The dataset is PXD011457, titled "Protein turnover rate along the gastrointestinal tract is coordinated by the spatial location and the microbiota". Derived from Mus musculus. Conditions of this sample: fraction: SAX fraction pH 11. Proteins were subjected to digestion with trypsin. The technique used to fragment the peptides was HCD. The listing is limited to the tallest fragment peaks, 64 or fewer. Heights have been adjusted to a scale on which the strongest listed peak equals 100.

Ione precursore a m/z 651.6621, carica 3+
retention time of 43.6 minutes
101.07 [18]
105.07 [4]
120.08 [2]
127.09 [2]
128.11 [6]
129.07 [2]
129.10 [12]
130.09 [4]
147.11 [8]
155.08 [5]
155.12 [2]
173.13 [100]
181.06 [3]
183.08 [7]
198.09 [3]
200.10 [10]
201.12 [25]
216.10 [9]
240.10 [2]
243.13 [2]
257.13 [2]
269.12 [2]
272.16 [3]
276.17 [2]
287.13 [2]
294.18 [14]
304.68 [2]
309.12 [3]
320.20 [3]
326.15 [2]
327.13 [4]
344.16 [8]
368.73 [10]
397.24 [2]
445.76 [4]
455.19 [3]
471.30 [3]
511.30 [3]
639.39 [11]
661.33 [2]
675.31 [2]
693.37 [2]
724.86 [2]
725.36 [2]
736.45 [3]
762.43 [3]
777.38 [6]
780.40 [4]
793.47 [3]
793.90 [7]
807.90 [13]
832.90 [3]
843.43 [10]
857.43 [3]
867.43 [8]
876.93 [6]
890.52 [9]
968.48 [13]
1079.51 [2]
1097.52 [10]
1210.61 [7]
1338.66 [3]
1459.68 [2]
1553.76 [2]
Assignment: TVAQSQQLETSSQRDFK (prob. 99%)
Chemical formula: C81H133N25O31; Monoisotopic mass: 1951.9599 Da; Error: +2.3 ppm; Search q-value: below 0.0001; Measured neutral mass: 1951.964 Da; Order not fixed by the main ion series: T1-V2, S5-Q6, Q13-D15
Identified fragments: 147.11 y(1), 294.18 y(2), 693.37 y(5), 780.40 y(6), 867.43 y(7), 968.48 y(8), 1097.52 y(9), 1210.61 y(10), 1338.66 y(11), 1553.76 y(13), 777.38 y(13)++, 876.93 y(15)++, 201.12 b(2), 272.16 b(3), 129.10 y(1)-H2O, 130.09 y(1)-NH3, 276.17 y(2)-H2O, 1079.51 y(9)-H2O, 661.33 y(11)-NH3++, 724.86 y(12)-H2O++, 832.90 y(14)-NH3++, 725.36 b(7)-H2O, 173.13 a(2), 198.09 int QS-H2O, 200.10 int AQ, 216.10 int QS, 243.13 int LE, 257.13 int QQ, 269.12 int AQS-H2O, 287.13 int AQS, 326.15 int QSQ-H2O, 344.16 int QSQ, 101.07 imm. Q, 120.08 imm. F